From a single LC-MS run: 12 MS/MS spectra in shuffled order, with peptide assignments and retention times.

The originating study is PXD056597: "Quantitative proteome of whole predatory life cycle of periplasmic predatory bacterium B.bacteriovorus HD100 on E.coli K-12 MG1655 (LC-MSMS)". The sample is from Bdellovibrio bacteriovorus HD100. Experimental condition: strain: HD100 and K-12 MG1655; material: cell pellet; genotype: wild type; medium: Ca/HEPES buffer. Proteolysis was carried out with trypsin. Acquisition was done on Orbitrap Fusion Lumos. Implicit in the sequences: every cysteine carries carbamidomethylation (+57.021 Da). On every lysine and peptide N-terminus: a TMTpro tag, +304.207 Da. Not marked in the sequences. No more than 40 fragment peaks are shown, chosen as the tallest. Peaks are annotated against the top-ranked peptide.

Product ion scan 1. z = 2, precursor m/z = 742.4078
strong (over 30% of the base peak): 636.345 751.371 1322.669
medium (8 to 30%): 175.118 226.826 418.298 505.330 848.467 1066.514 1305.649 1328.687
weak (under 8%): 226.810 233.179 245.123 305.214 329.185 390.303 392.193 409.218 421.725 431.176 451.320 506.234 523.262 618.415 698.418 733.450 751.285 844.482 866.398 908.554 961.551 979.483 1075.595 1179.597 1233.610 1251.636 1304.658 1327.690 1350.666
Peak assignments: 175.118 y1 +R, 409.218 y3 +FS, 523.262 y4 +N, 636.345 y5 +I, 751.371 y6 +D, 866.398 y7 +D, 979.483 y8 +I, 1066.514 y9 +S, 418.298 b1 +L, 505.330 b2 +S, 618.415 b3 +I, 848.467 b5 +DD, 961.551 b6 +I, 1075.595 b7 +N, 245.123 y2-NH3, 392.193 y3-NH3, 506.234 y4-NH3, 390.303 a1, 431.176 internal SIDD, 305.214 tag ion
Leading candidate: LSIDDINFSR (near certain)
RT (min): 76.0

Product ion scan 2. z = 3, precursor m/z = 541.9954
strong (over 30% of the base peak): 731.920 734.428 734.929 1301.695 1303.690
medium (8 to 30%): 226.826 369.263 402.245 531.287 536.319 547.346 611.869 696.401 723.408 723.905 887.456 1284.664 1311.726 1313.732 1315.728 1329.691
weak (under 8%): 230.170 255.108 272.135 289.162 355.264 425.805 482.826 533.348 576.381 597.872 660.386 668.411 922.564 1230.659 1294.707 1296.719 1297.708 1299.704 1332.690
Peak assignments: 289.162 y2 +NR, 402.245 y3 +L, 531.287 y4 +E, 887.456 y7 +LNE, 369.263 b1++ +K, 425.805 b2++ +L, 482.826 b3++ +N, 547.346 b4++ +E, 611.869 b5++ +E, 668.411 b6++ +L, 272.135 y2-NH3, 536.319 precursor-NH3+++
Leading candidate: KLNEELNR (near certain)
RT (min): 46.0

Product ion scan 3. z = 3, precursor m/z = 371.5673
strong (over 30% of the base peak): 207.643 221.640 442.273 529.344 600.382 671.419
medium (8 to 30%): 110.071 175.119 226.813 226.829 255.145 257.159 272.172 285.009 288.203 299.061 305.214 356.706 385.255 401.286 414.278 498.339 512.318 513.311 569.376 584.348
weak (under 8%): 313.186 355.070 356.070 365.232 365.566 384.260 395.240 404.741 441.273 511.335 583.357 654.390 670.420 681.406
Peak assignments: 175.119 y1 +R, 288.203 y2 +L, 401.286 y3 +L, 529.344 y4 +Q, 600.382 y5 +A, 671.419 y6 +A, 442.273 b1 +H, 221.640 b1++, 513.311 b2 +A, 257.159 b2++, 584.348 b3 +A, 356.706 b4++ +Q, 384.260 y3-NH3, 511.335 y4-H2O, 512.318 y4-NH3, 583.357 y5-NH3, 654.390 y6-NH3, 414.278 a1, 365.566 precursor-H2O+++, 313.186 internal AQL, 110.071 immonium H, 305.214 tag ion
Leading candidate: HAAQLLR (near certain)
RT (min): 38.2

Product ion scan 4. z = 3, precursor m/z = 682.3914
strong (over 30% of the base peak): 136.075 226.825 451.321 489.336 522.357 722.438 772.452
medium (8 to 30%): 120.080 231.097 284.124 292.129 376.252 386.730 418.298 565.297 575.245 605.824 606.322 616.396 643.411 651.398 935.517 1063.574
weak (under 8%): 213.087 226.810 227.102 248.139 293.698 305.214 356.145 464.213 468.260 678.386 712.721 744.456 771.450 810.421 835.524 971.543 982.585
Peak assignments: 451.321 y1 +K, 522.357 y2 +A, 651.398 y3 +E, 722.438 y4 +A, 835.524 y5 +I, 982.585 y6 +F, 376.252 b1 +A, 489.336 b2 +L, 643.411 b4 +PG, 772.452 b5 +E, 935.517 b6 +Y, 1063.574 b7 +Q, 744.456 a5, 284.124 internal PGE, 292.129 internal YQ, 575.245 internal PGEYQ, 120.080 immonium F, 136.075 immonium Y, 305.214 tag ion
Leading candidate: ALPGEYQFIAEAK (near certain)
RT (min): 79.0

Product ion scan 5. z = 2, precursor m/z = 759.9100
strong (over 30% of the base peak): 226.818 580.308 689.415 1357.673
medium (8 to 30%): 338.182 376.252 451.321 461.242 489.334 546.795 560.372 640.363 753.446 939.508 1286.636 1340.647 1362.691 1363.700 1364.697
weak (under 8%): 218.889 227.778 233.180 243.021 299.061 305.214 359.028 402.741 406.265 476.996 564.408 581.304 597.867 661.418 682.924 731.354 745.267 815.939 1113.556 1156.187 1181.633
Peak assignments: 338.182 y2 +YR, 580.308 y4 +LE, 1113.556 y9, 406.265 b1 +T, 640.363 b3 +SF, 753.446 b4 +I, 939.508 b6 +AD, 1181.633 b8 +LE, 305.214 tag ion
Leading candidate: TSFIADLEYR (near certain)
RT (min): 77.8

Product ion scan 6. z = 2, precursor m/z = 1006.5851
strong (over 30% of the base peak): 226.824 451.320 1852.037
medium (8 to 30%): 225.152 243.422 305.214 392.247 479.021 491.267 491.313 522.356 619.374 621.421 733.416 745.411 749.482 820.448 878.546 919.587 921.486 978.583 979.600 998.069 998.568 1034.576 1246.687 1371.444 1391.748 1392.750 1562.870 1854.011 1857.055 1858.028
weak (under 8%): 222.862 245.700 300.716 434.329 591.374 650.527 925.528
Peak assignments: 451.320 y1 +K, 522.356 y2 +A, 621.421 y3 +V, 749.482 y4 +Q, 978.583 y6 +TQ, 392.247 b1 +S, 491.313 b2 +V, 619.374 b3 +Q, 733.416 b5 +GG, 820.448 b6 +S, 921.486 b7 +T, 1034.576 b8 +I, 1391.748 b11 +TQQ, 591.374 a3, 998.069 precursor-NH3++, 305.214 tag ion, 998.568 precursor-NH3++ iso1, 1392.750 b11 iso1
Leading candidate: SVQGGSTITQQVAK (near certain)
RT (min): 51.0

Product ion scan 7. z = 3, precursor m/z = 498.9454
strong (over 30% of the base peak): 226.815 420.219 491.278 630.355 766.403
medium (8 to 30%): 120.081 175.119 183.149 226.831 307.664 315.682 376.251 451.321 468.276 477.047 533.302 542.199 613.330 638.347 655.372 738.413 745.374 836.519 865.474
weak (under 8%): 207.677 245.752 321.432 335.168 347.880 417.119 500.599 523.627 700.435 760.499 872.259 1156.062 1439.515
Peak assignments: 175.119 y1 +R, 420.219 y4 +ASS, 533.302 y5 +I, 630.355 y6 +P, 315.682 y6++, 376.251 b1 +A, 491.278 b2 +D, 638.347 b3 +F, 766.403 b4 +Q, 865.474 b5 +V, 613.330 y6-NH3, 738.413 a4, 120.081 immonium F
Leading candidate: ADFQVPIASSR (near certain)
RT (min): 64.1

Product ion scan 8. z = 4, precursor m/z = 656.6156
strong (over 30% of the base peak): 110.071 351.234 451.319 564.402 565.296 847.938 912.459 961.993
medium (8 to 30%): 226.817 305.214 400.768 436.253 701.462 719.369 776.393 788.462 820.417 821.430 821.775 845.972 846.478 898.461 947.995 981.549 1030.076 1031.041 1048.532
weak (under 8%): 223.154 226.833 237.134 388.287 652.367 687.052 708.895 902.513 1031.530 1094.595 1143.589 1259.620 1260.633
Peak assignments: 451.319 y1 +K, 564.402 y2 +L, 701.462 y3 +H, 351.234 y3++, 400.768 y4++ +V, 788.462 y10++, 845.972 y11++ +D, 902.513 y12++ +I, 981.549 y14++ +GT, 1030.076 y15++ +P, 687.052 y15+++, 1094.595 y16++ +E, 436.253 b1 +M, 565.296 b2 +E, 719.369 b4 +PG, 820.417 b5 +T, 1048.532 b7 +ID, 708.895 b10++ +VIR, 847.938 b12++ +YD, 912.459 b13++ +E, 961.993 b14++ +V, 237.134 internal VH, 110.071 immonium H, 305.214 tag ion, 846.478 y11++ iso1
Leading candidate: MEPGTIDVIRYDEVHLK (near certain)
RT (min): 74.9

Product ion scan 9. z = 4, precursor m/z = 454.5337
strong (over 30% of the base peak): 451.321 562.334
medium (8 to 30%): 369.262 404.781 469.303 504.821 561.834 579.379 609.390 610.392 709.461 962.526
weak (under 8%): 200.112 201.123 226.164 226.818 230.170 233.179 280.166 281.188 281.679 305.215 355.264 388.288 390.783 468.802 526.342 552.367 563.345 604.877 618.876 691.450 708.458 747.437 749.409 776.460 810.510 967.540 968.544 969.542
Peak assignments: 451.321 y1 +K, 226.164 y1++, 579.379 y2 +Q, 369.262 b1++ +K, 404.781 b2++ +A, 469.303 b3++ +E, 504.821 b4++ +A, 562.334 b5++ +D, 618.876 b6++ +I, 281.679 y2-NH3++, 305.215 tag ion
Leading candidate: KAEADIQK (near certain)
RT (min): 45.6

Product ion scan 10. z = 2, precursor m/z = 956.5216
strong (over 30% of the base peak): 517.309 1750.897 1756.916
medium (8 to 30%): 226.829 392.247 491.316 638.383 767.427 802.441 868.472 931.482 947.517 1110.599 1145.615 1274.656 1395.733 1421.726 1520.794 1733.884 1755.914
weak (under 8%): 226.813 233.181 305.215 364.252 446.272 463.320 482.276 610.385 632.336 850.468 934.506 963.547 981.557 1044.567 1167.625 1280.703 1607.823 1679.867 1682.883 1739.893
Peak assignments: 446.272 y4, 517.309 y5 +A, 632.336 y6 +D, 802.441 y8 +GL, 931.482 y9 +E, 1044.567 y10 +I, 1145.615 y11 +T, 1274.656 y12 +E, 1421.726 y13 +F, 1520.794 y14 +V, 392.247 b1 +S, 491.316 b2 +V, 638.383 b3 +F, 767.427 b4 +E, 868.472 b5 +T, 981.557 b6 +I, 1110.599 b7 +E, 1167.625 b8 +G, 1280.703 b9 +L, 1395.733 b10 +D, 850.468 b5-H2O, 963.547 b6-H2O, 364.252 a1, 463.320 a2, 610.385 a3, 947.517 precursor-H2O++, 305.215 tag ion
Leading candidate: SVFETIEGLDAGTLR (near certain)
RT (min): 86.9

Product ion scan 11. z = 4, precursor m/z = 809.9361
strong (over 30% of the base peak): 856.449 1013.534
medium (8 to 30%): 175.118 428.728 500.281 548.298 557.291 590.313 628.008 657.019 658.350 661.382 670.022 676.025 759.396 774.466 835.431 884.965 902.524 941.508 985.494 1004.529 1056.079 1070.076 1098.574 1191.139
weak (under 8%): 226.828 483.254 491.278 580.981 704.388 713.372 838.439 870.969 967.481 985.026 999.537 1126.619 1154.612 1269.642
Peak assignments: 175.118 y1 +R, 500.281 y4 +PLD, 658.350 y6 +GT, 759.396 y7 +T, 856.449 y8 +P, 428.728 y8++, 985.494 y9 +E, 1098.574 y10 +L, 491.278 b2 +GE, 548.298 b3 +G, 661.382 b4 +I, 774.466 b5 +L, 902.524 b6 +Q, 1154.612 b8 +HD, 1269.642 b9 +D, 713.372 b10++ +R, 835.431 b12++ +PF, 557.291 b12+++, 884.965 b13++ +V, 590.313 b13+++, 941.508 b14++ +I, 628.008 b14+++, 985.026 b15++ +S, 657.019 b15+++, 1013.534 b16++ +G, 676.025 b16+++, 1070.076 b17++ +I, 1126.619 b18++ +L, 1191.139 b19++ +E, 483.254 y4-NH3, 838.439 y8-H2O, 967.481 y9-H2O, 1004.529 b16-H2O++
Leading candidate: GEGILQHDDRPFVISGILEPTGTPLDR (near certain)
RT (min): 82.9

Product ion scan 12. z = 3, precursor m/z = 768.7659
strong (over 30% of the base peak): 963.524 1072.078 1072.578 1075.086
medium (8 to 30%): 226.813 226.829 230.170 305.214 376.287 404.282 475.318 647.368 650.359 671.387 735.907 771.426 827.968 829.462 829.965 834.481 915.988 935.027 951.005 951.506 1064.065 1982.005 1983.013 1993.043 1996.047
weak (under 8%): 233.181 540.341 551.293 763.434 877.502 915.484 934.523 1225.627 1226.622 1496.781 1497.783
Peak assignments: 551.293 y4, 650.359 y5 +V, 834.481 y7 +AI, 963.524 y8 +E, 1225.627 y10 +FD, 829.462 y11++ +K, 915.484 y13++ +GD, 951.005 y14++ +A, 404.282 b1 +V, 475.318 b2 +A, 647.368 b4 +GD, 540.341 b5++ +K, 671.387 b7++ +FD, 735.907 b8++ +E, 771.426 b9++ +A, 827.968 b10++ +I, 877.502 b11++ +V, 934.523 b12++ +N, 376.287 a1, 305.214 tag ion, 829.965 y11++ iso1, 915.988 y13++ iso1, 935.027 b12++ iso1, 951.506 y14++ iso1, 1226.622 y10 iso1
Leading candidate: VAGDKFDEAIVNYVR (near certain)
RT (min): 77.7